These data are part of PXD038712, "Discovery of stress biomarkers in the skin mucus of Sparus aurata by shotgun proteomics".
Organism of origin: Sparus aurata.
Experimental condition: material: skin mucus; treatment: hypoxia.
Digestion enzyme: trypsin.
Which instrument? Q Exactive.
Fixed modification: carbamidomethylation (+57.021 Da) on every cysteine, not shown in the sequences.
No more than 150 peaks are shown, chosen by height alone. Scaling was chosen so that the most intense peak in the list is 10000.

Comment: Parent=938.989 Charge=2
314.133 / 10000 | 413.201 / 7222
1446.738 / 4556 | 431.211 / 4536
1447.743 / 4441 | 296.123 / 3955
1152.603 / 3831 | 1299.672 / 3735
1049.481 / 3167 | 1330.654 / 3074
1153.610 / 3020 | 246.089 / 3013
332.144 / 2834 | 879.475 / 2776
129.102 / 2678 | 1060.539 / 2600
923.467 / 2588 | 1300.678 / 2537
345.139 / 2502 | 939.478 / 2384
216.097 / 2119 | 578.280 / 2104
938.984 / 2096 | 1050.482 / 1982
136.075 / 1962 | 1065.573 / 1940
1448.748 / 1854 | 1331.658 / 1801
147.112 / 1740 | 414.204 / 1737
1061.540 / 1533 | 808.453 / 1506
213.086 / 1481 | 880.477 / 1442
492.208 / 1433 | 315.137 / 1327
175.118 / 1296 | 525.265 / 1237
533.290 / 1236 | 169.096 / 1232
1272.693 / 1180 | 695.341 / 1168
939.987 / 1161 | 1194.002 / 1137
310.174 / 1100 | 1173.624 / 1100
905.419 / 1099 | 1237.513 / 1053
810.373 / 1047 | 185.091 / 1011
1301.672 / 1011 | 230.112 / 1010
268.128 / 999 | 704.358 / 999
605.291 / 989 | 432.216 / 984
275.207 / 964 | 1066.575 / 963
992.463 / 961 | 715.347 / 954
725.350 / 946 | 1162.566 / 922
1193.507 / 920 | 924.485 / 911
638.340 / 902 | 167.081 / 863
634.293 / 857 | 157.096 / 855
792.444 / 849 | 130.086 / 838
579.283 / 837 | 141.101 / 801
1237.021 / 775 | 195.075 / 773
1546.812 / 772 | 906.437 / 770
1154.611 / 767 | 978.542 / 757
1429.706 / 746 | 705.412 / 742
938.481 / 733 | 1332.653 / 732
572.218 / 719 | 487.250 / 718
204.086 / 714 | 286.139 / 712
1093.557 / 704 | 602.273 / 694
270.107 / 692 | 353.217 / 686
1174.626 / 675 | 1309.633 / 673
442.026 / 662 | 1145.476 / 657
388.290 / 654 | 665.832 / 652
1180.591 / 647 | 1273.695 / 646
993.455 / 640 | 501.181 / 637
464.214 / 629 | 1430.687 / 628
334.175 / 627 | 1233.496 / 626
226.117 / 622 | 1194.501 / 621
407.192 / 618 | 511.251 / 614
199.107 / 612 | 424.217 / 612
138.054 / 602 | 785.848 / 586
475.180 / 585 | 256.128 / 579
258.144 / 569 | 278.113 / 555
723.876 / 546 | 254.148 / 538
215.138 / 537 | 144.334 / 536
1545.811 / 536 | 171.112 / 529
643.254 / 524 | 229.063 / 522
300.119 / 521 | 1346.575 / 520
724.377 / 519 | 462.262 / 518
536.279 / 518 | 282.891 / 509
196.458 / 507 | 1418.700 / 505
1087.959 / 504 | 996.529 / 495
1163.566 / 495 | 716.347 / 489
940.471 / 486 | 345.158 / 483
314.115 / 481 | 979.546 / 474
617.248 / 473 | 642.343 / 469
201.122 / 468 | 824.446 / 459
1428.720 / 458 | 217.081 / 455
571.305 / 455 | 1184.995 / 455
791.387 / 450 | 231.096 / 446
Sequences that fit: {"TNEFIVIHN(deam)GIITNYK": "near certain, 99%"}
Mods: deamidation on N9 | Formula: C86H133N21O26 | Calculated monoisotopic mass: 1875.9731 Da | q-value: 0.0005 | Protein match: glutamine--fructose-6-phosphate transaminase (isomerizing) (GFPT1, A0A671UHW3) | Taxon: Sparus aurata | Measured neutral mass: 1875.963 Da | Order taken from the database: T1-N2, H8-N9, G10-I12
Ion assignments: 129.102 y(1)-18, 130.086 y(1)-17, 136.075 Imm-Y, 147.112 y(1), 216.097 b(2), 286.139 int N(deam)GI, 310.174 y(2), 345.139 b(3), 407.192 y(3)-17, 424.217 y(3), 464.214 a(4), 475.180 b(4)-17, 492.208 b(4), 525.265 y(4), 605.291 b(5), 704.358 b(6), 808.453 y(7), 938.984 precursor^2, 939.478 precursor^2 iso1, 939.987 precursor^2 iso2, 1060.539 y(9), 1061.540 y(9) iso1, 1173.624 y(10), 1174.626 y(10) iso1, 1272.693 y(11), 1273.695 y(11) iso1